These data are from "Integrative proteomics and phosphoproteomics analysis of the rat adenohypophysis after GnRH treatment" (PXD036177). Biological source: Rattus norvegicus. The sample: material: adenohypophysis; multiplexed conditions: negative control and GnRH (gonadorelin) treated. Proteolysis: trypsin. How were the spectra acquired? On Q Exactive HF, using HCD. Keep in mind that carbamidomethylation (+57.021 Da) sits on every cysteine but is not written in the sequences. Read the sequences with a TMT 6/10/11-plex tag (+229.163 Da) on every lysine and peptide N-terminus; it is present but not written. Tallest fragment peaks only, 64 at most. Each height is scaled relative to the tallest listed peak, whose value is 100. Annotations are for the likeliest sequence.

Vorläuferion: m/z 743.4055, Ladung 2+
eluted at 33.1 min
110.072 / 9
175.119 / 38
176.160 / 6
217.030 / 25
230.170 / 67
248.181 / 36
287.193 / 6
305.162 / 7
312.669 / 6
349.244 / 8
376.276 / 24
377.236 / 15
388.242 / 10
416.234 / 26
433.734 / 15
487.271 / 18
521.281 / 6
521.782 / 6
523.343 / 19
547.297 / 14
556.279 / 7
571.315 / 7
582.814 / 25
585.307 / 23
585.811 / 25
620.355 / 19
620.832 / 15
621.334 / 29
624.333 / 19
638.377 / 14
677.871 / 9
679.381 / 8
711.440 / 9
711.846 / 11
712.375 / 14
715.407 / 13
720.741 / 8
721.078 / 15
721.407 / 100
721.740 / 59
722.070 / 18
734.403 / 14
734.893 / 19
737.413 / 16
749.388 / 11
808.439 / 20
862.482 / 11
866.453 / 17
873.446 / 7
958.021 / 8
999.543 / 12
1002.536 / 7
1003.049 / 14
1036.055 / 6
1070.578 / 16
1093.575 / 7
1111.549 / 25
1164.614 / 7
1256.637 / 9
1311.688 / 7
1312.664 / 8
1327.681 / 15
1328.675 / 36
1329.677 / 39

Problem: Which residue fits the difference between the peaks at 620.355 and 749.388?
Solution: The residue mass of glutamate (E) is 129.043, which matches the gap of 129.033.

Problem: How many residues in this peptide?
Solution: Its length is 11 residues.

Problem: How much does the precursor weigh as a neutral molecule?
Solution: 1484.796 Da, i.e. (m/z − 1.00728) × 2.

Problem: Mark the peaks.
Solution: 175.119 is y1 +R; 620.355 is y5; 749.388 is y6 +E; 862.482 is y7 +L; 999.543 is y8 +H; 1070.578 is y9 +A; 287.193 is b1 +G; 416.234 is b2 +E; 487.271 is b3 +A; 624.333 is b4 +H; 737.413 is b5 +L; 866.453 is b6 +E; 433.734 is b6^2; 1093.575 is b8 +LN; 547.297 is b8^2; 1164.614 is b9 +A; 582.814 is b9^2; 1311.688 is b10 +F; 305.162 is y2-NH3; 388.242 is a2; 734.403 is precursor-H2O^2; 734.893 is precursor-NH3^2; 110.072 is Imm-H; 230.170 is intact tag

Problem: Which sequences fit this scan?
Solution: GEAHLELNAFR
ID confidence: 99%

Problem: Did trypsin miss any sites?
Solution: No site was missed.

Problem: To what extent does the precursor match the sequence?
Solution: Compared with the calculated m/z (743.4042), the error amounts to +1.7 ppm.